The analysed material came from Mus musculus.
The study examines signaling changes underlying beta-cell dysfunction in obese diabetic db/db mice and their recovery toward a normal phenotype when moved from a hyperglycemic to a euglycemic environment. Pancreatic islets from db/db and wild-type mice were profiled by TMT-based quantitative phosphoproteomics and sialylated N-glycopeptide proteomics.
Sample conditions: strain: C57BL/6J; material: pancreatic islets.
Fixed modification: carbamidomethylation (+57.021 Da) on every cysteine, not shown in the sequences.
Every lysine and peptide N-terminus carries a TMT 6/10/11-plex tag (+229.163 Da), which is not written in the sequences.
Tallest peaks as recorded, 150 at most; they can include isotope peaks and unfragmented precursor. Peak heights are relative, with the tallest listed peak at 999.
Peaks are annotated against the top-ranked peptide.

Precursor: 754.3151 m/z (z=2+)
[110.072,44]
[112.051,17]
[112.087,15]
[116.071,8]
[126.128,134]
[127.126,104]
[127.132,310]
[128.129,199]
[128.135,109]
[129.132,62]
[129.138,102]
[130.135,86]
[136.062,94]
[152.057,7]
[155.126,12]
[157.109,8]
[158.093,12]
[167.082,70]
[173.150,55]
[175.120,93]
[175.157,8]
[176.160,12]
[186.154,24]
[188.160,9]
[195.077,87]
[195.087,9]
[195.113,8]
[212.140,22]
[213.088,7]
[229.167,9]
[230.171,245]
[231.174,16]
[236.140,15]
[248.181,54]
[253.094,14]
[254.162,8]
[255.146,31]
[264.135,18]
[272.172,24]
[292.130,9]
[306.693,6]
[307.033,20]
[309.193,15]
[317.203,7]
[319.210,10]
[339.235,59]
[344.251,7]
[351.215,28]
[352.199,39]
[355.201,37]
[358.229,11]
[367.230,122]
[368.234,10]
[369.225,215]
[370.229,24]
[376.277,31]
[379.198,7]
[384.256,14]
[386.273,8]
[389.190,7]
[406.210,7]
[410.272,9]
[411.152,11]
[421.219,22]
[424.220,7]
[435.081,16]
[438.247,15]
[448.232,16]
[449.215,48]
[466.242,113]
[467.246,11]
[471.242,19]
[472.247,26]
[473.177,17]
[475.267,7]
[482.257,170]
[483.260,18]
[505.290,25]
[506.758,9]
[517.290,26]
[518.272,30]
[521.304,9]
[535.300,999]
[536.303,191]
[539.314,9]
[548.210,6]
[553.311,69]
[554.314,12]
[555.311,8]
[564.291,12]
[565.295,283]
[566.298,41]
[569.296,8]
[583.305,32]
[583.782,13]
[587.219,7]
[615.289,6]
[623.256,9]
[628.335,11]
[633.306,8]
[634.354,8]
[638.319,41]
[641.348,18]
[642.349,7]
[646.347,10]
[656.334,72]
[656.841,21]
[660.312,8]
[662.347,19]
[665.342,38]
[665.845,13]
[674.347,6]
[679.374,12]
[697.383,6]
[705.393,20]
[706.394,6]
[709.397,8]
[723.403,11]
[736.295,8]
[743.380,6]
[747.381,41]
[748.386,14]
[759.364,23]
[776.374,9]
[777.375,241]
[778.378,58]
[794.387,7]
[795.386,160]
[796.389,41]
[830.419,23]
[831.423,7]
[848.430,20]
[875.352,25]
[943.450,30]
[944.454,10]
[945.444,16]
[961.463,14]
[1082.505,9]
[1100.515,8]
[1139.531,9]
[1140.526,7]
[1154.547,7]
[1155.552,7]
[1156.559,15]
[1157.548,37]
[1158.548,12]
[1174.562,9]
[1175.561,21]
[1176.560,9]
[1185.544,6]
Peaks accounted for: 175.120 y1 +R | 272.172 y2 +P | 369.225 y3 +P | 367.230 b1 +H | 482.257 b2 +D | 875.352 b5 +T(+79.97)PD | 157.109 y1-H2O | 158.093 y1-NH3 | 254.162 y2-H2O | 255.146 y2-NH3 | 351.215 y3-H2O | 352.199 y3-NH3 | 438.247 y4-H3PO4 | 535.300 y5-H3PO4 | 747.381 y7-H3PO4 | 565.295 b3-H3PO4 | 662.347 b4-H3PO4 | 777.375 b5-H3PO4 | 389.190 b5-H3PO4++ | 339.235 a1 | 195.113 PP internal | 213.088 PD internal | 110.072 H immonium | 112.087 R-NH3 immonium | 230.171 whole tag | 126.128 reporter | 127.126 reporter | 127.132 reporter | 128.129 reporter | 128.135 reporter | 129.132 reporter | 129.138 reporter | 130.135 reporter | 231.174 whole tag 13C | 368.234 b1 13C | 370.229 y3 13C | 483.260 b2 13C | 536.303 y5-H3PO4 13C | 566.298 b3-H3PO4 13C | 748.386 y7-H3PO4 13C | 778.378 b5-H3PO4 13C
Candidates, best first:
* HDT(+79.97)PDPS(+79.97)PPR - 99%
Mods: phosphorylation on T3 and phosphorylation on S7
Chemical formula: C55[13C]4H93N16[15N]O25P2
Monoisotopic mass: 1506.6108 Da
Taxon: Mus musculus
Residues the ladder does not order: T3-D5, P6-S7